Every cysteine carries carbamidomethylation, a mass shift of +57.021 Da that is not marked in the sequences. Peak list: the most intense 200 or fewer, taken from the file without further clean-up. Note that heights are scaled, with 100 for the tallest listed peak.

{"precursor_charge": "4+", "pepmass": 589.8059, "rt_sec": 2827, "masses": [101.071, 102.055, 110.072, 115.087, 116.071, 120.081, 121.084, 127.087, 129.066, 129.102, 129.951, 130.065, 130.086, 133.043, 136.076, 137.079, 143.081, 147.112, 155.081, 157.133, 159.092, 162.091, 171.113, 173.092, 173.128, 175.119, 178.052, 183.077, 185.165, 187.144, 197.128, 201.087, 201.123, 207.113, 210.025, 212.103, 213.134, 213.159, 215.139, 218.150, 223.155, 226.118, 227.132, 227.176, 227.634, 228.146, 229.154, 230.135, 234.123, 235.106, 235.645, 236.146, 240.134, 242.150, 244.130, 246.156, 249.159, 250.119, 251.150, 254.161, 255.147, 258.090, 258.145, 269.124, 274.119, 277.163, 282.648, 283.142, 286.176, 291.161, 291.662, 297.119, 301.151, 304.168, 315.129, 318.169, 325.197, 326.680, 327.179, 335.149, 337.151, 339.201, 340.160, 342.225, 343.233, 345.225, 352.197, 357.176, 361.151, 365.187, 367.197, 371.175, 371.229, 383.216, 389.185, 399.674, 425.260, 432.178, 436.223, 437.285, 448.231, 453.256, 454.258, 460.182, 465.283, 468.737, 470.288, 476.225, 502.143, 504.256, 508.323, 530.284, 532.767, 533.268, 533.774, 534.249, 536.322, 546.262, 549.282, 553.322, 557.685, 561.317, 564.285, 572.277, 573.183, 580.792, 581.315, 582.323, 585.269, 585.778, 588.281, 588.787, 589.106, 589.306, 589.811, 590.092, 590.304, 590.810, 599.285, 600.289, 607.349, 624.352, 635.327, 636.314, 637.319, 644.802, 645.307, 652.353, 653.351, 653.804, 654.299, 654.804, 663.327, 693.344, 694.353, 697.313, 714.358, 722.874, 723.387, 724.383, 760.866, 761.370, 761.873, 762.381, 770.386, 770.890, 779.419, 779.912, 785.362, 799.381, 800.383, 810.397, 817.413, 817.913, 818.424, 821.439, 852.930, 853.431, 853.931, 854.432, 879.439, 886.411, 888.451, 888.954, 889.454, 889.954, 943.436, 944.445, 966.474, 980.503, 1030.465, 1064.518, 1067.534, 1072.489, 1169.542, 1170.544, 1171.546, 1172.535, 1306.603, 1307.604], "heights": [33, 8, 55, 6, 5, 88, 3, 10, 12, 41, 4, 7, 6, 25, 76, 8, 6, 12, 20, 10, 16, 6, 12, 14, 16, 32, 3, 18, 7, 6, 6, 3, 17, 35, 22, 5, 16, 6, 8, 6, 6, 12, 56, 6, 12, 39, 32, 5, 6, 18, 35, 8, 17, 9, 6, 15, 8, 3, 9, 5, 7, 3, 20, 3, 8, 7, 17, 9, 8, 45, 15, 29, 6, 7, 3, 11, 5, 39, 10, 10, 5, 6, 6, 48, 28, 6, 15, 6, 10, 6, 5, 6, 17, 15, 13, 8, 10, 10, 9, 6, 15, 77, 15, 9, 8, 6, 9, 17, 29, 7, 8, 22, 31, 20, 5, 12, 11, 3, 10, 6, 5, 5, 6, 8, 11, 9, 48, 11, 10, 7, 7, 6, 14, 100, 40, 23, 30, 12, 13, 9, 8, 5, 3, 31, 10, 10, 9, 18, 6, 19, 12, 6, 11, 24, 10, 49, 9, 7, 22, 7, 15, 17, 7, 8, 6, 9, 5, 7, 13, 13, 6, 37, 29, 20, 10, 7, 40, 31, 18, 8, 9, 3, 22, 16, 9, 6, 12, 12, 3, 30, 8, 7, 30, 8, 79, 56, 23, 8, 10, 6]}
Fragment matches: Imm-Q (101.071) | Imm-H (110.072) | int. AA-28 (115.087) | Imm-C(cam) (133.043) | Imm-Y (136.076) | Imm-Y iso1 (137.079) | int. AA (143.081) | y1 (175.119) | int. LT-28 (187.144) | int. LT-18 (197.128) | int. LT (215.139) | int. LH-28 (223.155) | int. PQ (226.118) | b4^2 (227.132) | b4^2 iso1 (227.634) | b2 (228.146) | int. LH (251.150) | int. PC (258.090) | b5-17^2 (282.648) | int. ALT (286.176) | b5^2 (291.161) | b5^2 iso1 (291.662) | b6-17^2 (318.169) | b3 (325.197) | b6^2 (326.680) | b6^2 iso1 (327.179) | y2 (335.149) | int. TLH (352.197) | int. PCL (371.175) | a4 (425.260) | y3 (448.231) | b4 (453.256) | b4 iso1 (454.258) | int. LTLH (465.283) | y4 (549.282) | a5 (553.322) | b5-17 (564.285) | b5 (581.315) | b5 iso1 (582.323) | y9^2 (585.269) | y16^3 (635.327) | y5 (636.314) | y5 iso1 (637.319) | y10-18^2 (644.802) | y10-18^2 iso1 (645.307) | b6 (652.353) | b6 iso1 (653.351) | y10^2 (653.804) | y10^2 iso1 (654.299) | y10^2 iso2 (654.804) | b13-17^2 (714.358) | b13^2 (722.874) | b7 (723.387) | y12^2 (760.866) | y12^2 iso1 (761.370) | y12^2 iso2 (761.873) | y12^2 iso3 (762.381) | b14^2 (779.419) | y6 (799.381) | y6 iso1 (800.383) | y13^2 (817.413) | y13^2 iso1 (817.913) | y14^2 (852.930) | y14^2 iso1 (853.431) | y14^2 iso2 (853.931) | y14^2 iso3 (854.432) | y15-18^2 (879.439) | y15^2 (888.451) | y15^2 iso1 (888.954) | y15^2 iso2 (889.454) | y15^2 iso3 (889.954) | y8 (1072.489) | y9 (1169.542) | y9 iso1 (1170.544) | y9 iso2 (1171.546) | y10 (1306.603) | y10 iso1 (1307.604)
Best match: RAPQQAALTLHPCLYSTLCR (prob. 99%)
PTMs: only the fixed ones | Precursor mass error: +0.2 ppm | Intensity explained: 45% | Backbone bonds with an ion: 17 of 19 | From protein: Laminin subunit alpha 5 (LAMA5, A0ABI7WF80) | Position in protein: 1133-1152 | Organism: Felis catus | Precursor neutral mass: 2355.194 Da

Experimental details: Source species: Felis catus. Recorded for this sample: strain: domestic short hair; material: kidney; health: AA amyloidosis with renal failure; setting: animal shelter. Digestion was done with trypsin. Instrument: Q Exactive; fragmentation: HCD.